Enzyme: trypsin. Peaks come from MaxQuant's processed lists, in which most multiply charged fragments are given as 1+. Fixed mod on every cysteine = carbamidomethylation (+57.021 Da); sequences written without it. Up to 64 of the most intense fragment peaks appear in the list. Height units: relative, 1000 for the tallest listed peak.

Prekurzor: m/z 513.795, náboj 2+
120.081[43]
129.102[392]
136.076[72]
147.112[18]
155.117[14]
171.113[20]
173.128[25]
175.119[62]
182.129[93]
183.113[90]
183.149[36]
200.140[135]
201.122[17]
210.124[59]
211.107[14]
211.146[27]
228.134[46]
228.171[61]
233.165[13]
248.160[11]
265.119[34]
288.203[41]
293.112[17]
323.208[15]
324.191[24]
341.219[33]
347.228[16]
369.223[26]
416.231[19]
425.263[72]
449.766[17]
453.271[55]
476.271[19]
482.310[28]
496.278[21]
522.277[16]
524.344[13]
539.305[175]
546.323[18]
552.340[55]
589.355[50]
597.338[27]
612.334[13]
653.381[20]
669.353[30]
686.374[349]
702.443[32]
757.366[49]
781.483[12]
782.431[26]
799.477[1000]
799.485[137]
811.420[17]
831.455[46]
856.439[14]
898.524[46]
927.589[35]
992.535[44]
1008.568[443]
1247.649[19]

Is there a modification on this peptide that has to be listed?
No, nothing to report.

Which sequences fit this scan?
QVLFNHIR, near certain, 99%

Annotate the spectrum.
y1 +R (175.119) | y2 +I (288.203) | y3 +H (425.263) | y4 +N (539.305) | y5 +F (686.374) | y7 +VL (898.524) | y7²⁺ (449.766) | b2 +QV (228.134) | b3 +L (341.219) | y4-NH3 (522.277) | y5-NH3 (669.353) | y6-NH3 (782.431) | b2-H2O (210.124) | b2-NH3 (211.107) | b3-H2O (323.208) | b3-NH3 (324.191) | a2 (200.140) | imm F (120.081)